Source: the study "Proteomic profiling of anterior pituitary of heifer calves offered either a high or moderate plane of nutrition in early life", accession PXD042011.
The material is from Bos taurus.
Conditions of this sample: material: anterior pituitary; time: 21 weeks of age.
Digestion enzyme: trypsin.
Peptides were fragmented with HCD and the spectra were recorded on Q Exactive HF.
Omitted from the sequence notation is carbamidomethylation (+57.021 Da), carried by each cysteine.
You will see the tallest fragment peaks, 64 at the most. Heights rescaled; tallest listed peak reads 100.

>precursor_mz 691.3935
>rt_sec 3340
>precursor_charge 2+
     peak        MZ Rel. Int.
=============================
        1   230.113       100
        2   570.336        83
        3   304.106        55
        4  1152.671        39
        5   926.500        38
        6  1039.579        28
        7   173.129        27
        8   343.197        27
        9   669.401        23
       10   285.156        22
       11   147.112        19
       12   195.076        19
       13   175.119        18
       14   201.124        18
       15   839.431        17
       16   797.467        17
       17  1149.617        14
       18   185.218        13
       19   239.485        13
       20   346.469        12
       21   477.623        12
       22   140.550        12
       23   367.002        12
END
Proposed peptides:
#1 TQLLEQVPQGLR (99%)
Calculated mass: 1380.7725 Da | Matched intensity: 58% | Backbone bonds with an ion: 7 of 11 | Taxon: Bos taurus | Neutral mass: 1380.772 Da
Ions assigned: {"175.119": "y1", "230.113": "b2", "343.197": "b3", "570.336": "y5", "669.401": "y6", "797.467": "y7", "926.500": "y8", "1039.579": "y9", "1152.671": "y10"}